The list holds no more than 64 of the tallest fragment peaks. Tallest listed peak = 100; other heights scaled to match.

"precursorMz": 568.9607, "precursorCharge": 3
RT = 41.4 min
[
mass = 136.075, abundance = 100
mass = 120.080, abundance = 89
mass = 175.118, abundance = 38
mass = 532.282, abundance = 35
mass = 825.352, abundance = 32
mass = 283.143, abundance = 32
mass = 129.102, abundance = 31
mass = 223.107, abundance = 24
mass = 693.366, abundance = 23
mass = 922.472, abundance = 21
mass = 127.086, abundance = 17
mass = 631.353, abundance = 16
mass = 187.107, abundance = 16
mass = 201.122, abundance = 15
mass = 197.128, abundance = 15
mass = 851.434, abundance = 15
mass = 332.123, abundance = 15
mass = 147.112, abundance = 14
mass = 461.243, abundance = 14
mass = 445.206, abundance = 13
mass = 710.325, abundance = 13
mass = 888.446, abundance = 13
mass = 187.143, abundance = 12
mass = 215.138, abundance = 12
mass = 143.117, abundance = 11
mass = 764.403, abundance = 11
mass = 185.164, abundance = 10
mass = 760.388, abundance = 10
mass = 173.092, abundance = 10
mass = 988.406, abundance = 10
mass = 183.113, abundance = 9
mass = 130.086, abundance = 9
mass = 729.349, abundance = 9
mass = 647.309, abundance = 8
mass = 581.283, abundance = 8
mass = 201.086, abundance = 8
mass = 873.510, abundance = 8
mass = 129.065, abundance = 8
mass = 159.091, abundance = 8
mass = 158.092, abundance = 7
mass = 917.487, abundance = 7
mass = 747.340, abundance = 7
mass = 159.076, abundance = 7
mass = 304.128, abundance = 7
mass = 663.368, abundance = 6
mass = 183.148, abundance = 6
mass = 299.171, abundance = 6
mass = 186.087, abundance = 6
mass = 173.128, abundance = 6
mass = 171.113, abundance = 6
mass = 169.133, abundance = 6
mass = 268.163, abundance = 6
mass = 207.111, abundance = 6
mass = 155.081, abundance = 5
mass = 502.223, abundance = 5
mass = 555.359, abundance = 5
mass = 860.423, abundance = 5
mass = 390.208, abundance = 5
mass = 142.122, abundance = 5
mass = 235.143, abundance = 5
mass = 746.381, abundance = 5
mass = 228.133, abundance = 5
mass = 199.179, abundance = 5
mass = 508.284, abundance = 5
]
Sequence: [Carbamidomethyl]-QYLGQVAGAEVAANTR
Chance of being right: 0.65
Competing matches: -
Neutral mass: 1703.860 Da
Explained peaks: 136.075 (Imm-Y); 158.092 (a1+); 175.118 (y1+); 186.087 (b1+); 228.133 (internal VAG); 299.171 (internal LGQ); 332.123 (b2-NH3+); 390.208 (y3+); 445.206 (b3-NH3+); 461.243 (y4+); 502.223 (b4-NH3+); 532.282 (y5+); 631.353 (y6+); 647.309 (b5+); 729.349 (b6-NH3+); 746.381 (b6+); 760.388 (y7+); 888.446 (y9+)

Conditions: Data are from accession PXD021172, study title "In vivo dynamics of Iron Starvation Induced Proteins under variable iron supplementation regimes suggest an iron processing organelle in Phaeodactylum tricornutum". Biological source: Phaeodactylum tricornutum. Recorded for this sample: material: cells. Protease: trypsin. Acquisition instrument: Q Exactive Plus.